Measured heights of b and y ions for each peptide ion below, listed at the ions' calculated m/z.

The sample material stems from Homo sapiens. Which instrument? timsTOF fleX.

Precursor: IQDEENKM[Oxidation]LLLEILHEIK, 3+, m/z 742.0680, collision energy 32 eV
peak 357.177 19 = b3
peak 441.258 100 = y7^2
peak 502.721 57 = b8^2
peak 526.298 29 = y4
peak 559.263 44 = b9^2
peak 610.884 88 = y10^2
peak 615.262 45 = b5
peak 615.805 90 = b10^2
peak 639.382 46 = y5
peak 672.347 60 = b11^2
peak 684.402 82 = y11^2
peak 729.305 48 = b6
peak 736.869 16 = b12^2
peak 752.466 41 = y6
peak 805.471 45 = y13^2
peak 849.953 55 = b14^2
peak 857.400 52 = b7
peak 869.992 46 = y14^2
peak 881.509 44 = y7
peak 934.514 68 = y15^2
peak 983.004 61 = b16^2
peak 992.027 72 = y16^2
peak 994.593 62 = y8
peak 1004.435 33 = b8
peak 1039.546 43 = b17^2
peak 1056.056 39 = y17^2
peak 1107.677 39 = y9
peak 1117.519 32 = b9
peak 1230.604 34 = b10

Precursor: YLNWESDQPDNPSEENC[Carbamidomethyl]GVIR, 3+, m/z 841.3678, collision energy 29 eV
peak 580.772 94 = y10^2
peak 604.324 15 = y5
peak 706.320 94 = b5
peak 718.366 76 = y6
peak 743.833 44 = y13^2
peak 847.409 31 = y7
peak 908.378 83 = b7
peak 973.413 87 = y17^2
peak 976.452 100 = y8
peak 1036.437 79 = b8
peak 1160.536 59 = y10
peak 1274.579 39 = y11

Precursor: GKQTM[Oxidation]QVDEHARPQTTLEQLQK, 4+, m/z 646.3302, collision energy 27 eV
peak 516.314 33 = y4
peak 585.764 61 = b10^2
peak 593.327 42 = y10^2
peak 690.324 47 = b6
peak 706.896 46 = y12^2
peak 758.441 9 = y6
peak 775.426 46 = y13^2
peak 859.488 100 = y7
peak 897.461 52 = y15^2
peak 904.419 54 = b8
peak 946.995 61 = y16^2
peak 1011.024 32 = y17^2
peak 1088.595 43 = y9

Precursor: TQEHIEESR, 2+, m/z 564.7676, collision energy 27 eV
peak 359.156 53 = b3
peak 496.215 31 = b4
peak 520.236 44 = y4
peak 609.299 28 = b5
peak 633.320 77 = y5
peak 770.379 100 = y6
peak 867.384 19 = b7
peak 899.422 64 = y7

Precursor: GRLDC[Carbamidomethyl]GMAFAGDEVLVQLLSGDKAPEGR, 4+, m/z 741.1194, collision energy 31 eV
peak 415.212 37 = y8^2
peak 540.242 79 = b10^2
peak 571.812 69 = y11^2
peak 626.266 69 = b12^2
peak 657.368 30 = y6
peak 685.375 50 = y13^2
peak 690.787 44 = b13^2
peak 741.917 37 = y14^2
peak 790.333 35 = b7
peak 791.452 46 = y15^2
peak 829.416 17 = y8
peak 855.973 25 = y16^2
peak 861.371 26 = b8
peak 913.486 48 = y17^2
peak 941.997 58 = y18^2
peak 977.516 100 = y19^2
peak 1008.439 16 = b9

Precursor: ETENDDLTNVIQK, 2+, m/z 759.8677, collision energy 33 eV
peak 275.171 100 = y2
peak 388.255 74 = y3
peak 487.324 64 = y4
peak 589.210 68 = b5
peak 601.367 65 = y5
peak 702.414 44 = y6
peak 815.499 92 = y7
peak 817.321 32 = b7
peak 918.369 12 = b8
peak 930.525 72 = y8
peak 1045.552 53 = y9
peak 1131.480 29 = b10
peak 1159.595 74 = y10
peak 1244.564 26 = b11
peak 1288.638 87 = y11

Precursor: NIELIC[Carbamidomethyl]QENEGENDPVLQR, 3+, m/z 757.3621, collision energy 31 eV
peak 470.261 46 = b4
peak 583.345 66 = b5
peak 612.383 73 = y5
peak 700.326 69 = y12^2
peak 727.410 71 = y6
peak 841.453 25 = y7
peak 871.434 100 = b7
peak 1021.976 92 = y17^2
peak 1027.517 45 = y9
peak 1156.559 25 = y10
peak 1243.562 24 = b10